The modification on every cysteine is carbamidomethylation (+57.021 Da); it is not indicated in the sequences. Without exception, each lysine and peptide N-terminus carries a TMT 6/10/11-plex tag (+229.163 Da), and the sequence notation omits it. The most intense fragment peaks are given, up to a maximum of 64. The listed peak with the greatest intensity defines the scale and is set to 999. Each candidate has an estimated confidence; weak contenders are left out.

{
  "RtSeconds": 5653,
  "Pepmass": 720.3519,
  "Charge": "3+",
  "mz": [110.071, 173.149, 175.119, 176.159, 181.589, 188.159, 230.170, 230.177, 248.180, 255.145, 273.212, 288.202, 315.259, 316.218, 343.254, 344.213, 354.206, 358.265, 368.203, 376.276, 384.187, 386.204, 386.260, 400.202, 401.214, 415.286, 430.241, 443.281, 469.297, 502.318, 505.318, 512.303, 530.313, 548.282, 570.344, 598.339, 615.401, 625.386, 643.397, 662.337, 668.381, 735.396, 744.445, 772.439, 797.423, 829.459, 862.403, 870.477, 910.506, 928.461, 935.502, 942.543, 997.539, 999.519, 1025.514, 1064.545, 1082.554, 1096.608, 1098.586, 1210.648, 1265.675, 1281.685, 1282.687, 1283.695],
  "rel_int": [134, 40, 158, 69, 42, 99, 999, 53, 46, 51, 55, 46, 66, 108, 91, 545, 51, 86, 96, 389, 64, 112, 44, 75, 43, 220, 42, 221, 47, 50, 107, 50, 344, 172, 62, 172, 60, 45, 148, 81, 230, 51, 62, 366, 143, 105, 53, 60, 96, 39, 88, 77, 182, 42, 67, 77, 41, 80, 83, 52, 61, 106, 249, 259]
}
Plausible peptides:
1) GVM(ox)EHLEQQAQDFPER (very likely)
Molecular formula: C89[13C]4H144N25[15N]O31S
Calculated mass: 2158.0316 Da
Mass error: +1.0 ppm
Matched intensity: 27%
Bonds covered: 7 of 15
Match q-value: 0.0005
Observed mass: 2158.034 Da
Ions assigned: 175.12 = y1, 401.21 = y3, 548.28 = y4, 862.40 = y7, 386.26 = b2, 662.34 = b4, 400.20 = b5 2+, 384.19 = y3-NH3, 469.30 = b3-CH4SO, 598.34 = b4-CH4SO, 735.40 = b5-CH4SO, 358.27 = a2, 110.07 = immonium H, 230.17 = intact tag

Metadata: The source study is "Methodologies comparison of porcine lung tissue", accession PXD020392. The origin of the sample is Sus scrofa domesticus. The sample: material: lung tissue; tmt mix: control and hydrogen sulfide inhalation lung samples; fraction: fraction 4. The proteins were cleaved with trypsin. Setup: Orbitrap Fusion Lumos, HCD.